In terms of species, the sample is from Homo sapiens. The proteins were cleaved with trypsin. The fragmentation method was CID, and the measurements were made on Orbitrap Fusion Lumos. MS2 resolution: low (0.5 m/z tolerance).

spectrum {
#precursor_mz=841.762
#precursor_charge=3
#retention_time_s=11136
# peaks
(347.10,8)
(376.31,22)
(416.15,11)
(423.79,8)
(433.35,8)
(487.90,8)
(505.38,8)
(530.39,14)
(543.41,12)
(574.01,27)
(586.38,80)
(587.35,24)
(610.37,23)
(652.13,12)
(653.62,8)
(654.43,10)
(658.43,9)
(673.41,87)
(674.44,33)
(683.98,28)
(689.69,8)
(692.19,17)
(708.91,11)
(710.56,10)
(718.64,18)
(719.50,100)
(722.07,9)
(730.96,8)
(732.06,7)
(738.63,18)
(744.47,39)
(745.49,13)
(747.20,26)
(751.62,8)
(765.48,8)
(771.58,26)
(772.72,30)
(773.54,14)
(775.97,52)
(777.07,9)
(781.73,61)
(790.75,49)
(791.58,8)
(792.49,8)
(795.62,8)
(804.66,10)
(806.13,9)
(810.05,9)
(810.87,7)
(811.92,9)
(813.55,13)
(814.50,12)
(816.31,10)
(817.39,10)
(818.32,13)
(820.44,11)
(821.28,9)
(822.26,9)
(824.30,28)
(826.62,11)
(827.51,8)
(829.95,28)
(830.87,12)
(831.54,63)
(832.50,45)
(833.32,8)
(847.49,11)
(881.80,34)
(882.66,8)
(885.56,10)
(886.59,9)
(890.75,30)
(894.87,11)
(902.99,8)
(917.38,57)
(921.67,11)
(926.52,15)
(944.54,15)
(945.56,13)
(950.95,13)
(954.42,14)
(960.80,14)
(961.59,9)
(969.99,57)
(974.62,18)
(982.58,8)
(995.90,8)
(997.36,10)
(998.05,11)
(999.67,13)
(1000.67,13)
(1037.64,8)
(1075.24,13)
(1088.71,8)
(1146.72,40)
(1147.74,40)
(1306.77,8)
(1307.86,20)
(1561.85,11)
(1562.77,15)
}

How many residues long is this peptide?
Length: 21 residues.

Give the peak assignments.
mz,ion
376.31,y(3) +NSR
586.38,y(5) +PL
673.41,y(6) +S
744.47,y(7) +A
831.54,y(8) +S
944.54,y(9) +I
1088.71,y(11) +GS
689.69,y(13) 2+ +C(+57.02)E
543.41,b(3) +(+229.16)-LSI
658.43,b(4) +D
771.58,b(5) +I
885.56,b(6) +N
999.67,b(7) +N
1146.72,b(8) +F
1306.77,b(9) +C(+57.02)
718.64,b(10) 2+ +E
747.20,b(11) 2+ +G
790.75,b(12) 2+ +S
890.75,b(14) 2+ +IS
1561.85,b(12)-H2O
781.73,b(12)-H2O 2+
881.80,b(14)-H2O 2+
587.35,y(5) isotope
674.44,y(6) isotope
745.49,y(7) isotope

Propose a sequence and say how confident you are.
(+229.16)-LSIDINNFC(+57.02)EGSISASPLNSR
Confidence in the match: very strong, 99%

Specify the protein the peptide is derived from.
E3 ubiquitin-protein ligase RNF168 (RNF168, Q8IYW5), residues 182 to 202.

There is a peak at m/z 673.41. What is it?
The ion at m/z 673.41 is y(6), corresponding to the last 6 residues (SPLNSR), charge 1+.